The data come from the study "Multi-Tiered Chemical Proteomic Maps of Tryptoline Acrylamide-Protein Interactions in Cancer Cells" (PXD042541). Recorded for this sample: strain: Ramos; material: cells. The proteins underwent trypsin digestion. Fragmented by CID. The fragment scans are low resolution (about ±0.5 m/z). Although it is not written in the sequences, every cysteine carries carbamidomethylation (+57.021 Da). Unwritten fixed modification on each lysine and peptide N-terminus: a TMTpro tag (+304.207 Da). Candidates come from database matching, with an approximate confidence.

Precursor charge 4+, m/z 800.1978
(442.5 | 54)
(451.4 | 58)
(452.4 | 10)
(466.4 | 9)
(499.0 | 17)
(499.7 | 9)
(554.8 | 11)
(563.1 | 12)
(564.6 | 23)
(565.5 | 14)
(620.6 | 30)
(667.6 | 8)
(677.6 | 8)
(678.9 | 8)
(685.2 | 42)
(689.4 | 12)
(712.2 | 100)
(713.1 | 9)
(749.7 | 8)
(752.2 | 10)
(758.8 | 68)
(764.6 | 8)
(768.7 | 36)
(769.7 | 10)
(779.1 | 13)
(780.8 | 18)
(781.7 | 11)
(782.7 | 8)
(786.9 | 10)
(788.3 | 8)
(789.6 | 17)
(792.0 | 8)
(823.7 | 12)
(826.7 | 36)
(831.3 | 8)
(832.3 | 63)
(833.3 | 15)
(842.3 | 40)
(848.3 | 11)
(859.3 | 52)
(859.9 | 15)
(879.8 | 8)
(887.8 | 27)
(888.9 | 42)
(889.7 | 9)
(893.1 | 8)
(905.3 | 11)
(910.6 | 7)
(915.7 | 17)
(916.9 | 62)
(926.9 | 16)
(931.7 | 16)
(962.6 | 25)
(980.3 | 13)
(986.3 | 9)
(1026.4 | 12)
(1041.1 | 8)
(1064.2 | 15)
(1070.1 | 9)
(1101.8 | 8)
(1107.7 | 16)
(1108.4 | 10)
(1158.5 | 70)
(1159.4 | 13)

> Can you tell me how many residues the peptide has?
Residue count: 18.

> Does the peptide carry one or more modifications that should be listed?
None to report.

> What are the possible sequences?
QQQLESEQFLFFEDQLKK
Assignment confidence: almost certain

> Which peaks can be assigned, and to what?
442.5 is y2²⁺, 451.4 is y1, 452.4 is y1 isotope, 499.0 is y3²⁺, 563.1 is y4²⁺, 620.6 is y5²⁺, 685.2 is y6²⁺, 689.4 is b3, 712.2 is b9²⁺, 768.7 is b10²⁺, 842.3 is b11²⁺, 888.9 is y9²⁺, 915.7 is b12²⁺, 931.7 is b5, 980.3 is b13²⁺, 1026.4 is y11²⁺, 1101.8 is b15²⁺, 1158.5 is b16²⁺

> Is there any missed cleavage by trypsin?
Missed cleavages: 1; C-terminal to K17.

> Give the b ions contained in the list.
b3, b5, b9, b10, b11, b12, b13, b15 and b16.